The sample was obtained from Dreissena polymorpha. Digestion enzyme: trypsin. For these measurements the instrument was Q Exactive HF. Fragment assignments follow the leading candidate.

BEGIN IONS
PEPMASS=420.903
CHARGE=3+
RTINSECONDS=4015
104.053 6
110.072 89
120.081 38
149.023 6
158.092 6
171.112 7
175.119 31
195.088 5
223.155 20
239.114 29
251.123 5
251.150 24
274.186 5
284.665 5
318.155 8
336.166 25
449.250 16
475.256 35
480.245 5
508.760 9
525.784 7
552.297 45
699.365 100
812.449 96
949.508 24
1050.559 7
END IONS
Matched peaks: y5 699.365; y6 812.449; imm H 110.072; y4 552.297; imm F 120.081; y7++ 475.256; y1 175.119; internal TH 239.114; internal PTH 336.166; internal HL 251.150; y7 949.508; internal HL-CO 223.155; b4 449.250; internal PTH-H2O 318.155; y8 1050.559; y8++ 525.784; imm M 104.053; y1-NH3 158.092; y2 274.186
Best hit: IPTHLFMFVR - 99%
Modifications: none
Theoretical neutral mass: 1259.6849 Da
Intensity explained: 94%
Bond coverage: 7 of 9
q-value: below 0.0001
Organism: Dreissena polymorpha
Measured neutral mass: 1259.687 Da